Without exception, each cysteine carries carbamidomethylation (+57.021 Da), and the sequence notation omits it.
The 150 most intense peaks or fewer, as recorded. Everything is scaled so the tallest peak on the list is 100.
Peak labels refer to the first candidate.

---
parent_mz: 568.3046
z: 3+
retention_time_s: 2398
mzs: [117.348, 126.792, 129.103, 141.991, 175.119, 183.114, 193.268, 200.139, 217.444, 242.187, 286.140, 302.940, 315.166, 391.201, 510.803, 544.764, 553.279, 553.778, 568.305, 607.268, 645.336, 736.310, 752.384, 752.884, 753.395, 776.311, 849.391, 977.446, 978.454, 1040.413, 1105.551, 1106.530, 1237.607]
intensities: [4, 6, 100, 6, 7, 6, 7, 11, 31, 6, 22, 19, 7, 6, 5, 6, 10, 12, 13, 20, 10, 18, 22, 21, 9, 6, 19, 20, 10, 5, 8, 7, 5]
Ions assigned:
175.119	y1
183.114	b2-NH3
200.139	b2
242.187	int IK
286.140	int DVA
315.166	b3
544.764	y9-NH3²⁺
553.279	y9²⁺
553.778	y9²⁺ isotope
568.305	precursor³⁺
607.268	y5
645.336	y11²⁺
736.310	y6
752.384	y13²⁺
752.884	y13²⁺ isotope
849.391	y7
977.446	y8
978.454	y8 isotope
1105.551	y9
Sequence: AKDVAIKQIESESER - very high, 99%
Mods: none | Precursor mass error: +1.3 ppm | Explained intensity: 54% | Cleavages seen: 9 of 14 | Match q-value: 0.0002 | Protein's organism: Homo sapiens

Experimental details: Organism(s): Homo sapiens. Recorded for this sample: strain: HEK293; material: cells; extract: FLAG immunoprecipitation. Digestion protease: trypsin. How were the spectra acquired? On Q Exactive HF, using HCD.